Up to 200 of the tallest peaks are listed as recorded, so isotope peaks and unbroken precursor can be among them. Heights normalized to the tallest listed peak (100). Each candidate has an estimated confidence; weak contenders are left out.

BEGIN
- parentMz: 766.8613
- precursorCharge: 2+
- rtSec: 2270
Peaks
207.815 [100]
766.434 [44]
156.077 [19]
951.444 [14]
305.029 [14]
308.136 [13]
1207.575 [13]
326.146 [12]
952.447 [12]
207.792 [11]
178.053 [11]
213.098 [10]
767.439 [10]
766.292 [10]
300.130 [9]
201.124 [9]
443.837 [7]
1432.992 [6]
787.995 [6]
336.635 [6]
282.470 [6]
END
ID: TSHPYQAALYTSGH, probability 90%
Error: +1.6 ppm; Bond coverage: 4 of 13; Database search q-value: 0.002; Taxon: Homo sapiens; Peptide ends: one end was not made by the enzyme
What each peak is:
ion	m/z
y1	156.077
y2	213.098
y3	300.130
y11	1207.575
b3	326.146
b3-H2O	308.136

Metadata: The study covers Homo sapiens and Mus musculus. The sample: clinical group: no history of neurological disease; material: cerebrospinal fluid. The proteins were cleaved with trypsin. Mass spectrometer Q Exactive, fragmentation HCD.